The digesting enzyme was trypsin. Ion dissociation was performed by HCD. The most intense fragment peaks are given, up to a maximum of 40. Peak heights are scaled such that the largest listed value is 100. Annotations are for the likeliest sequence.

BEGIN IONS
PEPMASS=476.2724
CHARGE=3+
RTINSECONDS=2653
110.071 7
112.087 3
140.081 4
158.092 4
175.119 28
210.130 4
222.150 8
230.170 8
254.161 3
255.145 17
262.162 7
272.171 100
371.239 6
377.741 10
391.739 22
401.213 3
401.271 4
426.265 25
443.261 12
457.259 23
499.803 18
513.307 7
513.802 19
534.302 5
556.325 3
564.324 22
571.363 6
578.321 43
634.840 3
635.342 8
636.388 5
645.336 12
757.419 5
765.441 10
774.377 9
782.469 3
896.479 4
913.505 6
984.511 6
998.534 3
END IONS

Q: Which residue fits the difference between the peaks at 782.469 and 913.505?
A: Measured gap 131.036 versus residue mass 131.040: a match to methionine (M).

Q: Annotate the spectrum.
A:
112.087: imm. R-NH3
158.092: y1-NH3+
175.119: y1+
222.150: b2++
230.170: cleaved tag
254.161: y2-H2O+
255.145: y2-NH3+
262.162: b3-NH3++
272.171: y2+
391.739: b5++
401.213: y3+
426.265: b2-NH3+
457.259: b6++
513.802: b7++
578.321: b8++
645.336: y5+
765.441: b5-NH3+
774.377: y6+
782.469: b5+
896.479: b6-NH3+
913.505: b6+
984.511: y8+

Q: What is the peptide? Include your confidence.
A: [TMT6plex]-GRPLEMIEPR (prob. 99%)

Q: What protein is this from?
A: Small ribosomal subunit protein uS9 (RPS16, P62249, Homo sapiens), residues 36 to 45; number of other genes with the same peptide: 1.